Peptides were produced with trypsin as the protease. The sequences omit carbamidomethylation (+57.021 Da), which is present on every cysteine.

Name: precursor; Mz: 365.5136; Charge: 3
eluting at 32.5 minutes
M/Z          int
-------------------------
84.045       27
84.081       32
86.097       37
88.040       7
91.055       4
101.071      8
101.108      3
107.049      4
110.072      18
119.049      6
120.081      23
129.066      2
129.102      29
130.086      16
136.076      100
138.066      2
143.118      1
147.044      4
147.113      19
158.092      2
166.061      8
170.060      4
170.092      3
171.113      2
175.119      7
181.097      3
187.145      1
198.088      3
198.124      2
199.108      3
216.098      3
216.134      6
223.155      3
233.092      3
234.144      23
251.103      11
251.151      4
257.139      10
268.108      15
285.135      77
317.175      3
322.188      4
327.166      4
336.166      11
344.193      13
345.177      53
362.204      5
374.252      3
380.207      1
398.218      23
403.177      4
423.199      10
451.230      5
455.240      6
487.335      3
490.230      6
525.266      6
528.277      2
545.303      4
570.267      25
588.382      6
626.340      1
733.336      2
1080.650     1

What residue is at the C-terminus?
K, that is, lysine.

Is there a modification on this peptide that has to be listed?
Nope.

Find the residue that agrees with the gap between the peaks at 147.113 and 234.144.
They sit 87.031 apart, and that matches serine (S) (residue mass 87.032).

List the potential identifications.
- FHIGDYQSK, very strong, 99%

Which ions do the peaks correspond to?
imm. Y	136.076
b2	285.135
y3-NH3	345.177
imm. L/I	86.097
imm. K-NH3	84.081
y1-H2O	129.102
imm. Q-NH3	84.045
b5	570.267
imm. F	120.081
b3	398.218
y2	234.144
y1	147.113
imm. H	110.072
y1-NH3	130.086
y3-H2O	344.193
a2	257.139
internal HIGD	423.199
imm. Q	101.071
imm. D	88.040
b4	455.240
y4	525.266
y2-H2O	216.134
y3	362.204
internal HI	251.151
internal QS-H2O	198.088
internal HI-CO	223.155
internal QS	216.098
imm. K	101.108
internal IG	171.113
b6	733.336
b3-H2O	380.207
internal IG-CO	143.118

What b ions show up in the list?
b2, b3, b4, b5 and b6.

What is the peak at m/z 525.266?
The peak at m/z 525.266 belongs to y4, i.e. the last 4 residues (YQSK), charge 1+.

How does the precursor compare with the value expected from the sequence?
We calculate m/z 365.5137, so the error is -0.3 ppm.

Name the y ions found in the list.
y1, y2, y3 and y4.